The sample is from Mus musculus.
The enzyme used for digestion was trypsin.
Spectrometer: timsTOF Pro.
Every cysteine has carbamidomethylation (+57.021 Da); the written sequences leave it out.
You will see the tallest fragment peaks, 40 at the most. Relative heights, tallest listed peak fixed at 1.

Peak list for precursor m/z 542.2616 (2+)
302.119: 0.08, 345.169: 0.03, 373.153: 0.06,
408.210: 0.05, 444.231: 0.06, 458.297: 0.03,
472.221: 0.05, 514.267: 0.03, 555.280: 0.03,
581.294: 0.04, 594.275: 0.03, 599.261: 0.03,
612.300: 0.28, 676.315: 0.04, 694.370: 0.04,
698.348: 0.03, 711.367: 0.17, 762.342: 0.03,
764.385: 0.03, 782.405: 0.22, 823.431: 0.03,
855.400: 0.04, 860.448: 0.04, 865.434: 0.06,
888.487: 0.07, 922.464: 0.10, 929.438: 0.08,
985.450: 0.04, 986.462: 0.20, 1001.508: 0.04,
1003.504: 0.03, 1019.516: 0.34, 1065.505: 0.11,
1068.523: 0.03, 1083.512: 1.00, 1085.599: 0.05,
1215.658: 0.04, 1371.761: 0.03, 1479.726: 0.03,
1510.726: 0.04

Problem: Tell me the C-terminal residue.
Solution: Lysine [K].

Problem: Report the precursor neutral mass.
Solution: 1082.509 Da, from (m/z − 1.00728) × 2.

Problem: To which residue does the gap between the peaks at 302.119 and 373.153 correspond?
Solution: The difference is 71.034, which corresponds to alanine (A), residue mass 71.037.

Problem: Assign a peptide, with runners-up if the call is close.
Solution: {"PGM[Oxidation]AVGFSSSK": "high"}

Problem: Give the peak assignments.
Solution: 302.12 [b3] | 373.15 [b4] | 408.21 [y4] | 444.23 [a5] | 472.22 [b5] | 555.28 [y5] | 612.30 [y6] | 676.32 [b7] | 711.37 [y7] | 764.39 [y8-H2O] | 782.41 [y8] | 922.46 [y10-CH4SO] | 929.44 [y9] | 986.46 [y10] | 1083.51 [prec]